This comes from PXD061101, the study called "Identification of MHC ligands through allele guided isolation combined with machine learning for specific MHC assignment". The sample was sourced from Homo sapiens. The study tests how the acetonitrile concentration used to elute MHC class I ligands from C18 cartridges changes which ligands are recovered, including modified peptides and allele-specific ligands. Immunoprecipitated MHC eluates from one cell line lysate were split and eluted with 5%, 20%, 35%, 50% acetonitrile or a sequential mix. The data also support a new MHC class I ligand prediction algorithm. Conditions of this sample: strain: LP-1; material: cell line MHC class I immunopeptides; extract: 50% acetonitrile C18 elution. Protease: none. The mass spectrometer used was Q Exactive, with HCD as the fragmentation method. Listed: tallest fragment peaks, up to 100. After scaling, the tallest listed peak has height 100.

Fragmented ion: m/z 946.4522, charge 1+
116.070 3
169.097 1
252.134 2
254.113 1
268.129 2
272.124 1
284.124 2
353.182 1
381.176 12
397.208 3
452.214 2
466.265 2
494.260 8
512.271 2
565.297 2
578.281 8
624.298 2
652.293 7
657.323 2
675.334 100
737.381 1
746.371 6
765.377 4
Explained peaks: 578.281: y5, 675.334: y6, 746.371: y7, 272.124: b3, 652.293: b7, 765.377: b8, 657.323: y6-H2O, 624.298: a7, 737.381: a8, 169.097: internal AP, 252.134: internal PPG, 284.124: internal PGE, 381.176: internal PPGE, 397.208: internal PGEL, 494.260: internal PPGEL
Plausible peptides:
  EAAPPGELY: very strong, 99%
Error: +0.6 ppm
Bonds covered: 5 of 8
Organism: Homo sapiens
Measured neutral mass: 945.445 Da
Residues the ladder does not order: E1-A2, P5-E7